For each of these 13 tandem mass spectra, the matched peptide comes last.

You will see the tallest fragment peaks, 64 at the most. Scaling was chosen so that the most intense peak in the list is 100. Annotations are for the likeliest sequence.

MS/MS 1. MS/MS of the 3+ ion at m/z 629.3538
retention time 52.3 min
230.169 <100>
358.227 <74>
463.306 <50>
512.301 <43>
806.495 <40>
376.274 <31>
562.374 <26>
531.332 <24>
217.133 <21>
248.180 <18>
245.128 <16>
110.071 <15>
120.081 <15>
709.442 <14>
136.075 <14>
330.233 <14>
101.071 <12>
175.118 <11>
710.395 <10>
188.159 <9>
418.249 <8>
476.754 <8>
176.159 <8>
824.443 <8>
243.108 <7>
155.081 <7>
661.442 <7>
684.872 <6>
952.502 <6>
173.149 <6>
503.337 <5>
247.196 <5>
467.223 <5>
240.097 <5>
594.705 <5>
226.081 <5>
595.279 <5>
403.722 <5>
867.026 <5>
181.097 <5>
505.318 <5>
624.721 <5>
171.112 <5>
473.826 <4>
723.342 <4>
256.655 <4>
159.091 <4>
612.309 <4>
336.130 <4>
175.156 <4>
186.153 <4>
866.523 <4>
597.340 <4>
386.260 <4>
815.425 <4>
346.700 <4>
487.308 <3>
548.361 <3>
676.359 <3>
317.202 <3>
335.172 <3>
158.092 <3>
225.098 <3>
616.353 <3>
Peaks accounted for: 376.274: y1, 463.306: y2, 562.374: y3, 709.442: y4, 806.495: y5, 358.227: b1, 512.301: b3, 710.395: b5, 824.443: b6, 952.502: b7, 330.233: a1, 155.081: internal PG, 217.133: internal PF-CO, 243.108: internal NQ, 245.128: internal PF, 467.223: internal PGPTN, 595.279: internal PGPTNQ, 101.071: immonium Q, 120.081: immonium F, 230.169: intact tag
Putative peptide: (tmt)-QPGPTNQQPFVSK(tmt)
Estimated confidence: firm
Intensity explained: 65%

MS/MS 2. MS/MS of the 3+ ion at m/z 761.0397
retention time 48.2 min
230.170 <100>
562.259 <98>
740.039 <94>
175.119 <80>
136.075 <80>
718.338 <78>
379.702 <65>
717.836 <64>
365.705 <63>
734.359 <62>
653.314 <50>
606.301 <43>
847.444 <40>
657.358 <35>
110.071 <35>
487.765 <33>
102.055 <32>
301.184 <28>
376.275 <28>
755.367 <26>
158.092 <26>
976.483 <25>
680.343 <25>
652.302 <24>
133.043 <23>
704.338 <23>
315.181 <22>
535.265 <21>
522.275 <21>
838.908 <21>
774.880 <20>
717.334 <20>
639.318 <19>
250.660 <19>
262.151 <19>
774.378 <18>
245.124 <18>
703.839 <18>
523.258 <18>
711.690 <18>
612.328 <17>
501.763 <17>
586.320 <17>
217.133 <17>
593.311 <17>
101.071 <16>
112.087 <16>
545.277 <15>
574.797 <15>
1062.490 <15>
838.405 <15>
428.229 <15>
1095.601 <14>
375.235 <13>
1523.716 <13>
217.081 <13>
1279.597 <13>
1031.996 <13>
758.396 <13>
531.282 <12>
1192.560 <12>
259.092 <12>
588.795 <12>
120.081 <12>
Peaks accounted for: 175.119: y1, 262.151: y2, 375.235: y3, 535.265: y4, 606.301: y5, 734.359: y6, 847.444: y7, 976.483: y8, 1192.560: y10, 1279.597: y11, 1523.716: y13, 250.660: b2^2+, 315.181: b3^2+, 758.396: b4, 379.702: b4^2+, 428.229: b5^2+, 501.763: b6^2+, 545.277: b7^2+, 588.795: b8^2+, 653.314: b9^2+, 717.836: b10^2+, 774.378: b11^2+, 838.405: b12^2+, 158.092: y1-NH3, 245.124: y2-NH3, 717.334: y6-NH3, 612.328: b3-NH3, 755.367: parent-NH3^3+, 217.081: internal SE, 259.092: internal EE, 101.071: immonium Q, 102.055: immonium E, 112.087: immonium R-NH3, 120.081: immonium F, 133.043: immonium C(cam), 230.170: intact tag, 718.338: b10^2+ iso1, 774.880: b11^2+ iso1, 838.908: b12^2+ iso1
Putative peptide: (tmt)-NREEPFSSEEIQAC(cam)LSR
Estimated confidence: firm
Intensity explained: 59%

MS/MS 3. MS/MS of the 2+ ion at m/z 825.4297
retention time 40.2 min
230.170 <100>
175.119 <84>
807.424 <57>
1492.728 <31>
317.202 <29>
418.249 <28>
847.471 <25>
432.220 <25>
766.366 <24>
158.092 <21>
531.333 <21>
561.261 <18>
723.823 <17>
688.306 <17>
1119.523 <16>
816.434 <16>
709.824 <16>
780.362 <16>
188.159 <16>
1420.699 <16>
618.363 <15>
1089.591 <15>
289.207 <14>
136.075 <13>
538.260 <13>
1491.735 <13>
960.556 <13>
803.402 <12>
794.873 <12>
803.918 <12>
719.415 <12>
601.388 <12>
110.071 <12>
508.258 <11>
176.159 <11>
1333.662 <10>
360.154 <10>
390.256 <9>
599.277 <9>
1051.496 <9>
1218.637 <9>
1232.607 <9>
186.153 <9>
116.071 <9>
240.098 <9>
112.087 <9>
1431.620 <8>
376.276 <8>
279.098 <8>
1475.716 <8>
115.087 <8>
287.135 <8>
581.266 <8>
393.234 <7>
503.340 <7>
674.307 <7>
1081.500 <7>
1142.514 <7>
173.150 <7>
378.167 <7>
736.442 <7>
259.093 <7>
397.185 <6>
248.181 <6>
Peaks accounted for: 175.119: y1, 432.220: y3, 561.261: y4, 1119.523: y9, 1232.607: y10, 1333.662: y11, 317.202: b1, 418.249: b2, 531.333: b3, 618.363: b4, 719.415: b5, 847.471: b6, 960.556: b7, 1089.591: b8, 1218.637: b9, 158.092: y1-NH3, 287.135: y2-NH3, 289.207: a1, 390.256: a2, 503.340: a3, 816.434: parent-H2O^2+, 259.093: internal EE, 112.087: immonium R-NH3, 230.170: intact tag
Putative peptide: (tmt)-STLSTQLEEQER
Estimated confidence: firm
Intensity explained: 51%

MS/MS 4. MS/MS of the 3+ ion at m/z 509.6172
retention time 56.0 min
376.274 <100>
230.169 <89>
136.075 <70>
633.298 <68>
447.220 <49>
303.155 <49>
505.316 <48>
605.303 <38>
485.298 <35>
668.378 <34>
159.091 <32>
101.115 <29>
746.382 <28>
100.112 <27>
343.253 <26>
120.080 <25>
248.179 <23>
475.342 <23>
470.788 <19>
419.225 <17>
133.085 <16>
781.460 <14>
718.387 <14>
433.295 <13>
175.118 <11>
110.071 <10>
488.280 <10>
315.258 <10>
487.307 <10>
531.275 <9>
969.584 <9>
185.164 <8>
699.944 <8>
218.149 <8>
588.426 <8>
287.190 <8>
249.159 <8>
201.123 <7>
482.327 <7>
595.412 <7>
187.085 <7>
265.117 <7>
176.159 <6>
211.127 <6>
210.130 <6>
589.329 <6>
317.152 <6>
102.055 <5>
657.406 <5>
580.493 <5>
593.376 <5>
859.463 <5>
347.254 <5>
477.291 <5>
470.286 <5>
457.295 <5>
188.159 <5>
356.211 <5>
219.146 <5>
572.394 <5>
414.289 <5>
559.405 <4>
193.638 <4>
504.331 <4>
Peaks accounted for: 376.274: y1, 505.316: y2, 668.378: y3, 781.460: y4, 287.190: b1, 447.220: b2, 633.298: b3, 746.382: b4, 859.463: b5, 487.307: y2-H2O, 419.225: a2, 605.303: a3, 718.387: a4, 102.055: immonium E, 136.075: immonium Y, 159.091: immonium W, 230.169: intact tag
Putative peptide: (tmt)-GC(cam)WILYEK(tmt)
Estimated confidence: firm
Intensity explained: 55%

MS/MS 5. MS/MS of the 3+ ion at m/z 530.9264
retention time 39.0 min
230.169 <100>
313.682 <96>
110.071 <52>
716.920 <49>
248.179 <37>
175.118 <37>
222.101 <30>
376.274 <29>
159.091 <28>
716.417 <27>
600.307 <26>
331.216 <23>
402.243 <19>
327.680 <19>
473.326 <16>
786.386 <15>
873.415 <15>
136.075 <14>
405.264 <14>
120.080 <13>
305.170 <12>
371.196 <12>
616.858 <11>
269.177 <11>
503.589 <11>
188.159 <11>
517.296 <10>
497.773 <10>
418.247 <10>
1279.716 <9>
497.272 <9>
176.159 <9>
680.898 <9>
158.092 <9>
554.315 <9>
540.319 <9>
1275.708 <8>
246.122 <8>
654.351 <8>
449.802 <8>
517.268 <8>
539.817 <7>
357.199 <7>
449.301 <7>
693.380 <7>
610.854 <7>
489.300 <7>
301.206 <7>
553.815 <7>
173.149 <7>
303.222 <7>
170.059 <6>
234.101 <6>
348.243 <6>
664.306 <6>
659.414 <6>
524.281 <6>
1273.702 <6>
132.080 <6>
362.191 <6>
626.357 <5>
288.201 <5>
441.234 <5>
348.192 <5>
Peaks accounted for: 175.118: y1, 288.201: y2, 402.243: y3, 517.268: y4, 664.306: y5, 331.216: b1, 517.296: b2, 654.351: b3, 327.680: b3^2+, 371.196: b4^2+, 158.092: y1-NH3, 600.307: y5-CH4SO, 786.386: y6-CH4SO, 873.415: y7-CH4SO, 362.191: b4-H2O^2+, 303.222: a1, 489.300: a2, 626.357: a3, 110.071: immonium H, 159.091: immonium W, 230.169: intact tag
Putative peptide: (tmt)-TWHSWM(ox)DNIR
Estimated confidence: firm
Intensity explained: 41%

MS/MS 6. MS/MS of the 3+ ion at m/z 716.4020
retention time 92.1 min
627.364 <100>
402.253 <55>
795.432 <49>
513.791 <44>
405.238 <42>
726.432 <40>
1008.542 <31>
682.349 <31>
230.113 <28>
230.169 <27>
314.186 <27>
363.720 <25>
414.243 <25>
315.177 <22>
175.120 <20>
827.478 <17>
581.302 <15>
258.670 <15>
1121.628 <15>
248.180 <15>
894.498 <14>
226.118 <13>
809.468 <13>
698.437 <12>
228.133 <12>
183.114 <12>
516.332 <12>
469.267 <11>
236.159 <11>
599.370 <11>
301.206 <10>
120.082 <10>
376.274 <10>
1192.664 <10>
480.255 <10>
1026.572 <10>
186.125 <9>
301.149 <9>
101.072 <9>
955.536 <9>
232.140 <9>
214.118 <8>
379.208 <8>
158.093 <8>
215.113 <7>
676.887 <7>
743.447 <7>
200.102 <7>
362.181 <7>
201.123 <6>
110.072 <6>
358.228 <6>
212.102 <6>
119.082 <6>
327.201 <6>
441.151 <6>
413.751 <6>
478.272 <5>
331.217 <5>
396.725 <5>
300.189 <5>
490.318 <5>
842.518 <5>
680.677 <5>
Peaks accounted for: 175.120: y1, 232.140: y2, 379.208: y3, 480.255: y4, 581.302: y5, 682.349: y6, 795.432: y7, 894.498: y8, 1008.542: y9, 1121.628: y10, 1192.664: y11, 301.206: b1, 402.253: b2, 627.364: b4, 726.432: b5, 827.478: b6, 955.536: b7, 1026.572: b8, 158.093: y1-NH3, 215.113: y2-NH3, 362.181: y3-NH3, 809.468: b6-H2O, 599.370: a4, 698.437: a5, 183.114: internal VT-H2O, 186.125: internal NV-CO, 200.102: internal QA, 201.123: internal VT, 212.102: internal TQ-H2O, 214.118: internal NV, 226.118: internal PQ, 228.133: internal QV, 230.113: internal TQ, 301.149: internal TQA, 327.201: internal LNV, 101.072: immonium Q, 120.082: immonium F, 230.169: intact tag
Putative peptide: (tmt)-ATPQVTQALNVLTTTFGR
Estimated confidence: firm
Intensity explained: 67%

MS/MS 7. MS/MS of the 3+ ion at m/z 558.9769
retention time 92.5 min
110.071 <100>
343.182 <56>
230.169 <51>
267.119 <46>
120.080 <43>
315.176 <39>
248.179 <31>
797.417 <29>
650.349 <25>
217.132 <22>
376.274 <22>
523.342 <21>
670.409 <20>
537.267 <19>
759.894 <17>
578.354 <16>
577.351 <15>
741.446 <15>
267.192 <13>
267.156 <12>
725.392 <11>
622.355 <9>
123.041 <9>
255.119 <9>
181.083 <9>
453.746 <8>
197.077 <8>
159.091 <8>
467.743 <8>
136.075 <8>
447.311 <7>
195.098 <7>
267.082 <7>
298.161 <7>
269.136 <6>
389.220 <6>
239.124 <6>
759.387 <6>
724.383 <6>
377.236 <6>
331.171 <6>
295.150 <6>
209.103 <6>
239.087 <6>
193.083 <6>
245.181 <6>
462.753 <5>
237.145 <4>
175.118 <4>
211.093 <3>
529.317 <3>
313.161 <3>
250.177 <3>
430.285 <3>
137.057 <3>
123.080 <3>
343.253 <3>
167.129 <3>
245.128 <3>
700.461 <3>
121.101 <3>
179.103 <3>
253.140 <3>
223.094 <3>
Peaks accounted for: 376.274: y1, 523.342: y2, 670.409: y3, 741.446: y4, 377.236: b1, 537.267: b2, 650.349: b3, 797.417: b4, 467.743: b5^2+, 622.355: a3, 110.071: immonium H, 120.080: immonium F, 230.169: intact tag
Putative peptide: (tmt)-FC(cam)LFHAFFK(tmt)
Estimated confidence: firm
Intensity explained: 43%

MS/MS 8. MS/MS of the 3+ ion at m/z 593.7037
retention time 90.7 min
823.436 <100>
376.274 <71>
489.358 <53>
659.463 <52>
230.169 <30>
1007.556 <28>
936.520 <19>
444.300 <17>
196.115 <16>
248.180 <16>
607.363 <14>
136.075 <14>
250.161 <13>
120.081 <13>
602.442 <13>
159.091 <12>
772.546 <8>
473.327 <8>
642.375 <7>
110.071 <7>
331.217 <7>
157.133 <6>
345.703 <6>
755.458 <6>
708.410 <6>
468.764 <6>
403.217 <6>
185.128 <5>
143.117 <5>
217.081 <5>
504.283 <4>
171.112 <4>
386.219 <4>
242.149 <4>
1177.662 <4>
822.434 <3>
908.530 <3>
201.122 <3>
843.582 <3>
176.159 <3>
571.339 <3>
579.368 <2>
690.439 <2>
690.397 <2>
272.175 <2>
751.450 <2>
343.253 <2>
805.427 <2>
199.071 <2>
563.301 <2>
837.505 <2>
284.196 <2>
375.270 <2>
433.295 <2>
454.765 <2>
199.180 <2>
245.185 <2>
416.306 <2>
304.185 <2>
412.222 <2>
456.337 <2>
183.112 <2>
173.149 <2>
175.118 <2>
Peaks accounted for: 376.274: y1, 489.358: y2, 245.185: y2^2+, 602.442: y3, 659.463: y4, 772.546: y5, 843.582: y6, 331.217: b1, 444.300: b2, 607.363: b3, 708.410: b4, 823.436: b5, 936.520: b6, 1007.556: b7, 1177.662: b9, 690.397: b4-H2O, 805.427: b5-H2O, 416.306: a2, 579.368: a3, 908.530: a6, 143.117: internal IG-CO, 157.133: internal IA-CO, 171.112: internal IG, 185.128: internal IA, 199.071: internal TD-H2O, 217.081: internal TD, 242.149: internal AIG, 284.196: internal IGL, 136.075: immonium Y, 230.169: intact tag
Putative peptide: (tmt)-TLYTDIAIGLLK(tmt)
Estimated confidence: firm
Intensity explained: 74%

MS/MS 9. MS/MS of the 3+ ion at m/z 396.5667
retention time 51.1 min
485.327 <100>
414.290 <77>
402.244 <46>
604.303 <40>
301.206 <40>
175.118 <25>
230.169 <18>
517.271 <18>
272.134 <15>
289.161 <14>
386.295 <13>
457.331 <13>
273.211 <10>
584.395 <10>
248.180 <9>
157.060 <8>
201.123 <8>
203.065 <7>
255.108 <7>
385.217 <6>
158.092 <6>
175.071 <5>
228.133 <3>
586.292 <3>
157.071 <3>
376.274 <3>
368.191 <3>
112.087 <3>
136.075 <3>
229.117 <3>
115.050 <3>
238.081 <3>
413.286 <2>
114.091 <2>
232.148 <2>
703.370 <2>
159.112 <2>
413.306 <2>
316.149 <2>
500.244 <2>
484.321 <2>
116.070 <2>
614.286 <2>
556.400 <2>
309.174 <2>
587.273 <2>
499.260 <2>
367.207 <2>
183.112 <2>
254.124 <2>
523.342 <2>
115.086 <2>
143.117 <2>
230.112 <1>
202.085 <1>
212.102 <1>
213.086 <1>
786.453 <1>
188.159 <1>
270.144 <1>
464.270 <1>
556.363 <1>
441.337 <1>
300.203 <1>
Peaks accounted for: 175.118: y1, 289.161: y2, 402.244: y3, 517.271: y4, 604.303: y5, 703.370: y6, 301.206: b1, 414.290: b2, 485.327: b3, 584.395: b4, 786.453: b6, 158.092: y1-NH3, 272.134: y2-NH3, 385.217: y3-NH3, 499.260: y4-H2O, 500.244: y4-NH3, 586.292: y5-H2O, 587.273: y5-NH3, 273.211: a1, 386.295: a2, 457.331: a3, 556.400: a4, 175.071: internal SD-CO, 201.123: internal DL-CO, 203.065: internal SD, 228.133: internal LN, 229.117: internal DL, 316.149: internal SDL, 112.087: immonium R-NH3, 230.169: intact tag
Putative peptide: (tmt)-ALAVSDLNR
Estimated confidence: firm
Intensity explained: 86%

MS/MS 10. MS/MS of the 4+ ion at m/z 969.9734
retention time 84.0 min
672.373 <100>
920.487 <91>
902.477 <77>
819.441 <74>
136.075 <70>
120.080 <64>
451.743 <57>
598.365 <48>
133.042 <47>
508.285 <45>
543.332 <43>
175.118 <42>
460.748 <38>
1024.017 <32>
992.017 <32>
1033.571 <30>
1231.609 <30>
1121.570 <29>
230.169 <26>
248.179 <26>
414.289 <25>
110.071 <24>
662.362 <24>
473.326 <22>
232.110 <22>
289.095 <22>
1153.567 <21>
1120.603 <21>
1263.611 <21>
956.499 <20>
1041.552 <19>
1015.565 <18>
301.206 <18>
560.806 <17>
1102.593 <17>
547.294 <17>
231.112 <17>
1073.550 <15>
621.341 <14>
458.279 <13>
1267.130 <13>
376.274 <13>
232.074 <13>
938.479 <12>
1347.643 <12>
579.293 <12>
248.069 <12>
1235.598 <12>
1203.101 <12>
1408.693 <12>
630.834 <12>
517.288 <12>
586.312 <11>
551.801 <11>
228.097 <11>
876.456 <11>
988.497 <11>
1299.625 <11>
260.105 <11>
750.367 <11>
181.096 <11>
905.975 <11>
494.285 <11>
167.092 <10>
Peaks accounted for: 175.118: y1, 662.362: y5, 579.293: y9^2+, 750.367: y13^2+, 988.497: y17^2+, 1024.017: y18^2+, 1073.550: y19^2+, 1153.567: y20^2+, 1263.611: y22^2+, 301.206: b1, 414.289: b2, 543.332: b3, 672.373: b4, 819.441: b5, 920.487: b6, 1033.571: b7, 1120.603: b8, 1408.693: b11, 598.365: y5-CH4SO, 547.294: y9-CH4SO^2+, 956.499: y17-CH4SO^2+, 992.017: y18-CH4SO^2+, 1041.552: y19-CH4SO^2+, 1121.570: y20-CH4SO^2+, 1231.609: y22-CH4SO^2+, 902.477: b6-H2O, 1015.565: b7-H2O, 1102.593: b8-H2O, 232.074: internal C(cam)A, 232.110: internal C(cam)V-CO, 248.069: internal SC(cam), 260.105: internal C(cam)V, 289.095: internal C(cam)AG, 110.071: immonium H, 120.080: immonium F, 133.042: immonium C(cam), 136.075: immonium Y, 230.169: intact tag
Putative peptide: (tmt)-AIEEFTLSC(cam)AGYC(cam)VATYVLGIGDRHSDNIM(ox)IR
Estimated confidence: firm
Intensity explained: 73%

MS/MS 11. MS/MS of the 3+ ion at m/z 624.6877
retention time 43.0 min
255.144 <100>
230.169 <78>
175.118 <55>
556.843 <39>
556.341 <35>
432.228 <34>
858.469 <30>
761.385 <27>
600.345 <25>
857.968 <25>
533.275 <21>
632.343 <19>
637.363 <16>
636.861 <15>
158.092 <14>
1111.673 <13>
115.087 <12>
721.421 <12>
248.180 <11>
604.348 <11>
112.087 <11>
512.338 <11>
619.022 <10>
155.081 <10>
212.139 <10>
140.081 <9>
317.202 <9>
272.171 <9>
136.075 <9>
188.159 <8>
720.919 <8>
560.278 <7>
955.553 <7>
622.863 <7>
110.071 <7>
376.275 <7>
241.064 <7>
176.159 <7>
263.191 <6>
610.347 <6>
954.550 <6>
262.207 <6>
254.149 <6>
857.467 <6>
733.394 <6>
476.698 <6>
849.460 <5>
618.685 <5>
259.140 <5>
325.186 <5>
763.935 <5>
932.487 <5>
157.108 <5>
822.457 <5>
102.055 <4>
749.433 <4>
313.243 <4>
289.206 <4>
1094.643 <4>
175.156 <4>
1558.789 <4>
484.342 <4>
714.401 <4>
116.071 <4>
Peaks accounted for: 175.118: y1, 600.345: y6, 1111.673: y9, 556.341: y9^2+, 720.919: y12^2+, 317.202: b1, 432.228: b2, 533.275: b3, 632.343: b4, 761.385: b5, 636.861: b8^2+, 157.108: y1-H2O, 158.092: y1-NH3, 259.140: y2-NH3, 1094.643: y9-NH3, 289.206: a1, 604.348: a4, 733.394: a5, 618.685: parent-H2O^3+, 254.149: internal PGV, 325.186: internal PGVA, 512.338: internal PGK(tmt), 102.055: immonium E, 112.087: immonium R-NH3, 230.169: intact tag, 556.843: y9^2+ iso1, 619.022: parent-H2O^3+ iso1, 637.363: b8^2+ iso1, 721.421: y12^2+ iso1
Putative peptide: (tmt)-SDTVEPGK(tmt)PGVATR
Estimated confidence: firm
Intensity explained: 58%

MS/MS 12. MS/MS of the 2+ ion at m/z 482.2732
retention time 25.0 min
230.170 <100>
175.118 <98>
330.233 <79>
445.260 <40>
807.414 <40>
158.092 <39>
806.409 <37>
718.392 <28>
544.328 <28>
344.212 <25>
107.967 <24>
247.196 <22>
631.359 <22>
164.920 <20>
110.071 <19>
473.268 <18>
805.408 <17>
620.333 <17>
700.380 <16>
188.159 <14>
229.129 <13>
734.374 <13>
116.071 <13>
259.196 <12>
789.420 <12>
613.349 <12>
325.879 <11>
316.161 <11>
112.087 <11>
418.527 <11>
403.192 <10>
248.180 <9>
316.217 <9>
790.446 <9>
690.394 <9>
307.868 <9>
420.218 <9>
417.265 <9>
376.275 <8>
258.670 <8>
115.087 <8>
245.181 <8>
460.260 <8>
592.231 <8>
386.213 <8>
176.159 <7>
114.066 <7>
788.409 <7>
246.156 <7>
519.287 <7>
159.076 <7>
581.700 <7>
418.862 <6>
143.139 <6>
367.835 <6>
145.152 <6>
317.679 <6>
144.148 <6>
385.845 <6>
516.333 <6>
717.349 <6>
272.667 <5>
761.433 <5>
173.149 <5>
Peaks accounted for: 175.118: y1, 246.156: y2, 420.218: y4, 519.287: y5, 620.333: y6, 344.212: b1, 445.260: b2, 544.328: b3, 631.359: b4, 718.392: b5, 158.092: y1-NH3, 229.129: y2-NH3, 316.161: y3-NH3, 403.192: y4-NH3, 613.349: b4-H2O, 700.380: b5-H2O, 316.217: a1, 417.265: a2, 516.333: a3, 690.394: a5, 473.268: parent-H2O^2+, 159.076: internal SA, 112.087: immonium R-NH3, 230.170: intact tag
Putative peptide: (tmt)-NTVSSAR
Estimated confidence: firm
Intensity explained: 51%

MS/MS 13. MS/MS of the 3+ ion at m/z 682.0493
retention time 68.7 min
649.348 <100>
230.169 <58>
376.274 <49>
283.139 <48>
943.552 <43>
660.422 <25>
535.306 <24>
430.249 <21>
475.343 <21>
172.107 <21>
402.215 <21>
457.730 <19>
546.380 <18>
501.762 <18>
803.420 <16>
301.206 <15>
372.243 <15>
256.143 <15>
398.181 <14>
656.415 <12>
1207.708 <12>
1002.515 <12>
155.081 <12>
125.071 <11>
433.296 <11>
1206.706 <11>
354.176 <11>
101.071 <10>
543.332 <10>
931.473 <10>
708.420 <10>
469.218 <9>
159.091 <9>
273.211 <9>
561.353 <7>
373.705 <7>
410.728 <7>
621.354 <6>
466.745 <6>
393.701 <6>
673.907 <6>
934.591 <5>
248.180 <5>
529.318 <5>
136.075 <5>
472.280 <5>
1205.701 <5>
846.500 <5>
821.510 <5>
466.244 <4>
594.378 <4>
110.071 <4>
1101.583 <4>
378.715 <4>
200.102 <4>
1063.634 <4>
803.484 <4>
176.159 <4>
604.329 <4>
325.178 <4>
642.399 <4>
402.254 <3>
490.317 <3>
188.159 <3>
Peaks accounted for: 376.274: y1, 475.343: y2, 546.380: y3, 660.422: y4, 846.500: y5, 943.552: y6, 472.280: y6^2+, 301.206: b1, 372.243: b2, 535.306: b3, 649.348: b4, 803.420: b6, 931.473: b7, 1002.515: b8, 1101.583: b9, 273.211: a1, 621.354: a4, 155.081: internal PG, 172.107: internal QA-CO, 200.102: internal QA, 283.139: internal PGQ, 354.176: internal PGQA, 398.181: internal PWN, 469.218: internal PWNA, 101.071: immonium Q, 136.075: immonium Y, 159.091: immonium W, 230.169: intact tag
Putative peptide: (tmt)-AAYNPGQAVPWNAVK(tmt)
Estimated confidence: firm
Intensity explained: 67%

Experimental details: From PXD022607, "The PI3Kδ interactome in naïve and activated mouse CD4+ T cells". Sample: Mus musculus. Conditions of this sample: material: CD4+ T cell blasts; extract: streptavidin affinity purification; mixed: p110δ-AviTag vs control pull-down, unstimulated vs TCR-stimulated. Digest: trypsin. Spectra were recorded on Q Exactive Plus using HCD fragmentation.